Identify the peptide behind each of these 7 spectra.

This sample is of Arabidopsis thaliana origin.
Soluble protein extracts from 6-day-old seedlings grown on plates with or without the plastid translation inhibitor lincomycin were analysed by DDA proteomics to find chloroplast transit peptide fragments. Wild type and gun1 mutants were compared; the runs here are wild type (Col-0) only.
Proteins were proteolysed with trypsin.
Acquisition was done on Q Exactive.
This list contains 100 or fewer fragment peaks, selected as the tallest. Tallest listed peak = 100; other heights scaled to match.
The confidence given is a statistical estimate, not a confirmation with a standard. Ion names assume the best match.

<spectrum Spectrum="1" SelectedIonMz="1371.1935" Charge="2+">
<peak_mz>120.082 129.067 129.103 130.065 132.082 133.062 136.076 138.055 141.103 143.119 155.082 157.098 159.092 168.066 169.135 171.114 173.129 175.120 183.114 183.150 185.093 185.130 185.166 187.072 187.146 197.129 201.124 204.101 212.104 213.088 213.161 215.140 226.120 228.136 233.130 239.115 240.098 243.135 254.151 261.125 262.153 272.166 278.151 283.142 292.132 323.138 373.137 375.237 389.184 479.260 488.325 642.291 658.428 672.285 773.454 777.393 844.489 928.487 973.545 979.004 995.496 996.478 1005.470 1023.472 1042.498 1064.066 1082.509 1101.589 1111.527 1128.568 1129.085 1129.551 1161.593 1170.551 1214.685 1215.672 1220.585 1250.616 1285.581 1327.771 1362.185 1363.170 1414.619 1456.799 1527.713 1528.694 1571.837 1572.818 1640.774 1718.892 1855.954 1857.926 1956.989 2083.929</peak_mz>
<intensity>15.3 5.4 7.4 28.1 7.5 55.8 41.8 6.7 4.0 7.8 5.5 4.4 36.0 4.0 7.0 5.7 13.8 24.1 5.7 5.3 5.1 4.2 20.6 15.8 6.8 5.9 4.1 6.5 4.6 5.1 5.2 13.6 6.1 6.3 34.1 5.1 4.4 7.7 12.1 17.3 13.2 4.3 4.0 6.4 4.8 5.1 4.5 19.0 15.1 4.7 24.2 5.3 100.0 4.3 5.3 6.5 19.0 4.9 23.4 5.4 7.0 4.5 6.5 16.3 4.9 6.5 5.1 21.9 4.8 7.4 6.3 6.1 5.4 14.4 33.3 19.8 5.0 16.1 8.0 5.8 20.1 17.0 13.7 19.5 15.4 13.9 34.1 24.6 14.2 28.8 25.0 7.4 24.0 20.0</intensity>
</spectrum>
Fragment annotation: 175.120 [y1] | 262.153 [y2] | 375.237 [y3] | 488.325 [y4] | 658.428 [y6] | 773.454 [y7] | 844.489 [y8] | 973.545 [y9] | 1101.589 [y10] | 1214.685 [y11] | 1327.771 [y12] | 1456.799 [y13] | 1571.837 [y14] | 1718.892 [y15] | 1855.954 [y16] | 928.487 [y16 2+] | 1956.989 [y17] | 979.004 [y17 2+] | 1064.066 [y19 2+] | 1128.568 [y20 2+] | 243.135 [b2] | 672.285 [b6] | 1023.472 [b9] | 1170.551 [b10] | 1285.581 [b11] | 1414.619 [b12] | 1527.713 [b13] | 1640.774 [b14] | 2083.929 [b18] | 1005.470 [b9-H2O] | 215.140 [a2] | 1362.185 [precursor-H2O 2+] | 143.119 [int GL-CO] | 171.114 [int GL] | 173.129 [int LS-CO] | 183.114 [int LS-H2O] | 187.072 [int EG] | 201.124 [int LS] | 239.115 [int TH] | 373.137 [int ENE] | 120.082 [F immonium]
Leading candidate: IENEEGLTHFDEILQEADGIILSR - very high
Calculated monoisotopic mass: 2740.3556 Da
Observed mass: 2740.372 Da

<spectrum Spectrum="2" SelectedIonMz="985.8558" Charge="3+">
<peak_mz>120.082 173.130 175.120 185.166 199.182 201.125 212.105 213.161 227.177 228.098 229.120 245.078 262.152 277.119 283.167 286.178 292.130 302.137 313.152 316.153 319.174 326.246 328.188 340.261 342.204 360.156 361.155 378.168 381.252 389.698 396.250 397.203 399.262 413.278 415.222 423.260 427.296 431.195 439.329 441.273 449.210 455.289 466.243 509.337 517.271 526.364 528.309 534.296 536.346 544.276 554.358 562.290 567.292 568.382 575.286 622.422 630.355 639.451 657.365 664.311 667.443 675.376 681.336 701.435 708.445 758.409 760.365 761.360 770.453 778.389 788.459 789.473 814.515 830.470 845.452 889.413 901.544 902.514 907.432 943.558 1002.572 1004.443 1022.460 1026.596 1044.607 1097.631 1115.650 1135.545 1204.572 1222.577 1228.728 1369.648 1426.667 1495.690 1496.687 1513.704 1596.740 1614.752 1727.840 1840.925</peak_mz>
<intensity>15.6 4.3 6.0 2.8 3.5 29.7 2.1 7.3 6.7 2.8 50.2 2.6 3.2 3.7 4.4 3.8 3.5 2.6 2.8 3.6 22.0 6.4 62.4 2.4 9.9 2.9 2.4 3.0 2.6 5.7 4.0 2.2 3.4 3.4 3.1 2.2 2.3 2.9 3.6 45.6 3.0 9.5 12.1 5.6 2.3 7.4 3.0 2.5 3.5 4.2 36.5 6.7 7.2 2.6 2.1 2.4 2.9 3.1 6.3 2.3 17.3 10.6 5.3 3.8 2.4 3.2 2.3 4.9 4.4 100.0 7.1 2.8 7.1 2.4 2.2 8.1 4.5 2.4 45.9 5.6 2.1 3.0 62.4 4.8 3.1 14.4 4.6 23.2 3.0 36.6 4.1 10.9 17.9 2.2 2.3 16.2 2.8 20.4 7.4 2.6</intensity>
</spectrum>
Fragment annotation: 175.120 [y1] | 262.152 [y2] | 319.174 [y3] | 466.243 [y4] | 567.292 [y5] | 681.336 [y6] | 778.389 [y7] | 389.698 [y7 2+] | 907.432 [y8] | 1022.460 [y9] | 1135.545 [y10] | 1222.577 [y11] | 1369.648 [y12] | 1426.667 [y13] | 1513.704 [y14] | 1614.752 [y15] | 1727.840 [y16] | 1840.925 [y17] | 229.120 [b2] | 328.188 [b3] | 441.273 [b4] | 554.358 [b5] | 667.443 [b6] | 814.515 [b7] | 943.558 [b8] | 1044.607 [b9] | 1115.650 [b10] | 1228.728 [b11] | 664.311 [y6-NH3] | 761.360 [y7-NH3] | 1004.443 [y9-H2O] | 1204.572 [y11-H2O] | 1495.690 [y14-H2O] | 1496.687 [y14-NH3] | 1596.740 [y15-H2O] | 423.260 [b4-H2O] | 536.346 [b5-H2O] | 1026.596 [b9-H2O] | 1097.631 [b10-H2O] | 201.125 [a2] | 413.278 [a4] | 526.364 [a5] | 639.451 [a6] | 185.166 [int LV-CO] | 199.182 [int LL-CO] | 212.105 [int PN] | 213.161 [int LV] | 227.177 [int LL] | 245.078 [int DE] | 277.119 [int FE] | 286.178 [int TAL] | 292.130 [int SGF] | 302.137 [int ETA] | 313.152 [int PNT] | 316.153 [int SLD] | 326.246 [int LVL] | 340.261 [int LLL] | 360.156 [int FET-H2O] | 378.168 [int FET] | 399.262 [int TALL] | 415.222 [int ETAL] | 439.329 [int LVLL] | 120.082 [F immonium]
Leading candidate: DLVLLLFETALLTSGFSLDEPNTFGSR - very high
Calculated monoisotopic mass: 2954.5277 Da
Observed mass: 2954.546 Da

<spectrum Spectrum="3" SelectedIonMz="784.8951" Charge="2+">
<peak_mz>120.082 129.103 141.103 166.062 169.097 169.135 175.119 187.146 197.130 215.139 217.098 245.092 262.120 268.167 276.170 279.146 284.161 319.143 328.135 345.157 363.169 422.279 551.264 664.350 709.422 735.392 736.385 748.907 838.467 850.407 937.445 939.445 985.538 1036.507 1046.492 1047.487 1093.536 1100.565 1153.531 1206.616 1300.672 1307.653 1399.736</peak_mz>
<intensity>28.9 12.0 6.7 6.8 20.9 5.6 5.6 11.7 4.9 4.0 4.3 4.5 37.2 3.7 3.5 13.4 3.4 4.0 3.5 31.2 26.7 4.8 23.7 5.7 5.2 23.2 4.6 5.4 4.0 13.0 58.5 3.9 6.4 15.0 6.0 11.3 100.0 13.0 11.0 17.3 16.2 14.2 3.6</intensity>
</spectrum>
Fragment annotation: 175.119 [y1] | 276.170 [y2] | 551.264 [y5] | 664.350 [y6] | 735.392 [y7] | 850.407 [y8] | 937.445 [y9] | 1036.507 [y10] | 1093.536 [y11] | 1206.616 [y12] | 1307.653 [y13] | 262.120 [b2] | 363.169 [b3] | 245.092 [b2-NH3] | 345.157 [b3-H2O] | 187.146 [int TI-CO] | 197.130 [int TI-H2O] | 215.139 [int TI] | 120.082 [F immonium]
Leading candidate: FNTIGVSDAISMGTR - very high
Calculated monoisotopic mass: 1567.7664 Da
Observed mass: 1567.776 Da

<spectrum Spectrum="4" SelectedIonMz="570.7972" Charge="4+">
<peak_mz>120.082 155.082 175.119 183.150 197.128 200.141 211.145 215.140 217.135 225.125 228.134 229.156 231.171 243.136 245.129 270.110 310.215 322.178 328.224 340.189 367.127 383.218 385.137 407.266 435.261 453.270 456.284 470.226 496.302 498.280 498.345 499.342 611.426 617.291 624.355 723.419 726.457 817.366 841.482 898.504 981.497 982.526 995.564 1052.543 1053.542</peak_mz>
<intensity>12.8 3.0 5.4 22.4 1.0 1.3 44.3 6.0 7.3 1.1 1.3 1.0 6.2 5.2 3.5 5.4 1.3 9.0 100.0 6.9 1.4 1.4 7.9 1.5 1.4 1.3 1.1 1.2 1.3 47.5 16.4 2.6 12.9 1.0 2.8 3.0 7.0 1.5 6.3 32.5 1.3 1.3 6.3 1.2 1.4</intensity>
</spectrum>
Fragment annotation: 175.119 [y1] | 383.218 [y3] | 496.302 [y4] | 624.355 [y5] | 723.419 [y6] | 981.497 [y8] | 1052.543 [y9] | 817.366 [b7] | 1053.542 [b19 2+] | 120.082 [F immonium]
Leading candidate: AFSHM(ox)LNLANLAEEVQIAHR - high
Calculated monoisotopic mass: 2279.1481 Da
Observed mass: 2279.160 Da

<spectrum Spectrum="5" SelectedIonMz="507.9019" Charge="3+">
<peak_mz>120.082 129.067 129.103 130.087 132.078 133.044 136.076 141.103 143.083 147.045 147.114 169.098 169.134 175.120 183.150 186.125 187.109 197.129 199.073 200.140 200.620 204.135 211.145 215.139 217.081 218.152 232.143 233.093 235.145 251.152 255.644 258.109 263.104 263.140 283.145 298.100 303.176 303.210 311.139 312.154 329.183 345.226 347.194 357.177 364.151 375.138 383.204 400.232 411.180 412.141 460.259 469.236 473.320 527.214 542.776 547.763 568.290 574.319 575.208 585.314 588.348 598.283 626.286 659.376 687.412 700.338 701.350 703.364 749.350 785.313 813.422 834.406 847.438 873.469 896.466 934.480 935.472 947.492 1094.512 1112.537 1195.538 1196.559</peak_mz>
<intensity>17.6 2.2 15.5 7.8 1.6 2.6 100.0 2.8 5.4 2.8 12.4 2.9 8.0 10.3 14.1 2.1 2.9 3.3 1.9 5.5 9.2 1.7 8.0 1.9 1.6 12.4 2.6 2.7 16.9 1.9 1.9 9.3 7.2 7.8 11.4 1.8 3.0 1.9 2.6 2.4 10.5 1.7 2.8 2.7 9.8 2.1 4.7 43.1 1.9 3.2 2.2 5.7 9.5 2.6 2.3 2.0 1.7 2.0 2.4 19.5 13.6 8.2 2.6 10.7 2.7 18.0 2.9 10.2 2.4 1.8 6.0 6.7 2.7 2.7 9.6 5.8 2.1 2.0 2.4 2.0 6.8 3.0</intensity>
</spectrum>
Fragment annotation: 147.114 [y1] | 218.152 [y2] | 347.194 [y3] | 574.319 [y5] | 703.364 [y6] | 834.406 [y7] | 947.492 [y8] | 542.776 [y9 2+] | 575.208 [b4] | 129.103 [y1-H2O] | 130.087 [y1-NH3] | 200.140 [y2-H2O] | 329.183 [y3-H2O] | 357.177 [int ENI] | 375.138 [int MEN] | 411.180 [int C(cam)HL] | 412.141 [int NC(cam)H] | 133.044 [C(cam) immonium] | 136.076 [Y immonium]
Leading candidate: YNC(cam)HLMENIEAK - very high
Calculated monoisotopic mass: 1520.6752 Da
Observed mass: 1520.684 Da

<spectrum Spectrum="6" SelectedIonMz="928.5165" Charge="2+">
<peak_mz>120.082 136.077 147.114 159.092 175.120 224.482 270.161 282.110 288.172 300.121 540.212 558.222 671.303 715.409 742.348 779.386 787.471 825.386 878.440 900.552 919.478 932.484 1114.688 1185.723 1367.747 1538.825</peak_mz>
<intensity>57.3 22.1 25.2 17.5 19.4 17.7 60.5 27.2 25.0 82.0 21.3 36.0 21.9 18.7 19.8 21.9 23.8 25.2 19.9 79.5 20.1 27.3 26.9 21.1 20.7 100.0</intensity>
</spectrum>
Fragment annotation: 147.114 [y1] | 787.471 [y8] | 900.552 [y9] | 1114.688 [y11] | 1185.723 [y12] | 558.222 [b5] | 671.303 [b6] | 742.348 [b7] | 540.212 [b5-H2O] | 825.386 [b8-H2O] | 282.110 [int PSD-H2O] | 300.121 [int PSD] | 120.082 [F immonium]
Leading candidate: (pyro)-QFPSDLATILVAAQATVK - high
Calculated monoisotopic mass: 1855.0091 Da
Observed mass: 1855.018 Da

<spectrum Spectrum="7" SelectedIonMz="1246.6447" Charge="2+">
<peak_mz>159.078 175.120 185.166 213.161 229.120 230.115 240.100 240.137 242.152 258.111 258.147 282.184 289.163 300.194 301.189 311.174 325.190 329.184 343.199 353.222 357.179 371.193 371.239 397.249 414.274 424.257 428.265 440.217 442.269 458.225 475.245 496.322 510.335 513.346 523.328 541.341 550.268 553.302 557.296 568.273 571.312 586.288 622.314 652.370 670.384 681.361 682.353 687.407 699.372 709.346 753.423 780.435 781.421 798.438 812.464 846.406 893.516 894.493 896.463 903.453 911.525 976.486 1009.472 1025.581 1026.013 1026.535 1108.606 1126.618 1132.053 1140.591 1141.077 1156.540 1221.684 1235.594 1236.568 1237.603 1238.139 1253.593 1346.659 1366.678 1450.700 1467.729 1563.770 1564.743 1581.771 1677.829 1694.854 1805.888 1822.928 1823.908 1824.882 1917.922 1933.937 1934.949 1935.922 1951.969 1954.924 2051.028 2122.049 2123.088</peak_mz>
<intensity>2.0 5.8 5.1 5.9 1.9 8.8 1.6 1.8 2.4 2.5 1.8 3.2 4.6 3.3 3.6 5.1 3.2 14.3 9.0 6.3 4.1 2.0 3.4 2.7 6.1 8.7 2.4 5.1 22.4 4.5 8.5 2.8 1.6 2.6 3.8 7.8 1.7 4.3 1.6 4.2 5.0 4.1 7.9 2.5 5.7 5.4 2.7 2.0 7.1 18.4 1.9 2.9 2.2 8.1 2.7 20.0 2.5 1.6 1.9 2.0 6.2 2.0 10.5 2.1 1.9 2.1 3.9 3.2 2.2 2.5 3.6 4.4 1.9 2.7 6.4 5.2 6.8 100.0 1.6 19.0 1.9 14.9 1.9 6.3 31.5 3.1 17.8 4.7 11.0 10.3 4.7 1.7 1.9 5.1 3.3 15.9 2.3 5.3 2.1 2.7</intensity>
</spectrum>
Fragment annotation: 175.120 [y1] | 289.163 [y2] | 475.245 [y3] | 622.314 [y4] | 709.346 [y5] | 846.406 [y6] | 1009.472 [y7] | 1156.540 [y8] | 1253.593 [y9] | 1366.678 [y10] | 1467.729 [y11] | 1581.771 [y12] | 1694.854 [y13] | 1822.928 [y14] | 1951.969 [y15] | 976.486 [y15 2+] | 2051.028 [y16] | 1026.013 [y16 2+] | 2122.049 [y17] | 213.161 [b2] | 300.194 [b3] | 442.269 [b5] | 541.341 [b6] | 670.384 [b7] | 798.438 [b8] | 911.525 [b9] | 1126.618 [b11] | 1235.594 [y9-H2O] | 1236.568 [y9-NH3] | 1450.700 [y11-NH3] | 1563.770 [y12-H2O] | 1564.743 [y12-NH3] | 1677.829 [y13-NH3] | 1805.888 [y14-NH3] | 903.453 [y14-NH3 2+] | 1933.937 [y15-H2O] | 1132.053 [y19-NH3 2+] | 282.184 [b3-H2O] | 353.222 [b4-H2O] | 424.257 [b5-H2O] | 523.328 [b6-H2O] | 652.370 [b7-H2O] | 780.435 [b8-H2O] | 781.421 [b8-NH3] | 893.516 [b9-H2O] | 894.493 [b9-NH3] | 1108.606 [b11-H2O] | 1221.684 [b12-H2O] | 185.166 [a2] | 414.274 [a5] | 513.346 [a6] | 1238.139 [precursor-NH3 2+] | 159.078 [int SA] | 229.120 [int VE] | 230.115 [int SAA] | 240.100 [int EQ-H2O] | 240.137 [int VSA-H2O] | 242.152 [int QL] | 258.111 [int EQ] | 258.147 [int VSA] | 311.174 [int LNT-H2O] | 329.184 [int LNT] | 357.179 [int VEQ] | 371.193 [int EQL]
Leading candidate: LVSAAVEQLNTLPFYHSFWNR - very high
Calculated monoisotopic mass: 2491.2648 Da
Observed mass: 2491.275 Da